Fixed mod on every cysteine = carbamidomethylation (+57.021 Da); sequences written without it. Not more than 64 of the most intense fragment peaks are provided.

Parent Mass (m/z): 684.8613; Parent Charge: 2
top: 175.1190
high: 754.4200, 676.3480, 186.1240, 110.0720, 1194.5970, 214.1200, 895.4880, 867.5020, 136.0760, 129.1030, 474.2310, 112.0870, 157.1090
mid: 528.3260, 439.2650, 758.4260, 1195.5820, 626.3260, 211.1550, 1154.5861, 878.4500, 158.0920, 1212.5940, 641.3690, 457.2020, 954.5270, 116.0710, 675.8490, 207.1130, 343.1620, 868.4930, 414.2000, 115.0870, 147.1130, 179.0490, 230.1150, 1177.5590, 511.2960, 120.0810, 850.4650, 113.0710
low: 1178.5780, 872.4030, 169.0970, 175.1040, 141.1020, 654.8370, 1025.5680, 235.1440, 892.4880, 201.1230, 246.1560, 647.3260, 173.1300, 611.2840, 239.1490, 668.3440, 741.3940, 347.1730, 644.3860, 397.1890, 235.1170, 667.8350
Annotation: 110.0720 [imm(H)] | 112.0870 [imm(R-NH3)] | 120.0810 [imm(F)] | 157.1090 [y1-H2O] | 158.0920 [y1-NH3] | 175.1190 [y1] | 235.1170 [int(HP)] | 239.1490 [b2-NH3] | 457.2020 [y4-NH3] | 474.2310 [y4] | 611.2840 [y5] | 644.3860 [b5] | 675.8490 [precursor-H2O^2+] | 676.3480 [precursor-NH3^2+] | 741.3940 [b6-NH3] | 758.4260 [b6] | 872.4030 [y7] | 878.4500 [b7-NH3] | 895.4880 [b7] | 1177.5590 [b10-NH3] | 1194.5970 [b10] | 1195.5820 [y10-NH3] | 1212.5940 [y10]
Top candidate: RVQLFNHPSDR, 99%
Elemental formula: C59H93N21O17; Theoretical neutral mass: 1367.7058 Da; Error: +1.6 ppm; Matched intensity: 51%; Bonds covered: 6 of 10; Taxon: Neurospora crassa; Order not shown by the fragments: V2-L4, P8-D10

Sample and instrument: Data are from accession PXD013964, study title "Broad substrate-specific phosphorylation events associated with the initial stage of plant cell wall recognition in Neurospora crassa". The material is from Neurospora crassa. Sample conditions: strain: FGSC 2489; genotype: wild type; medium: Vogel's salts, pre-grown on 2% sucrose; treatment: D-galacturonic acid + L-rhamnose; dose: 1 mM each; time: 2 minute. The enzyme used for digestion was trypsin. Which instrument? Q Exactive.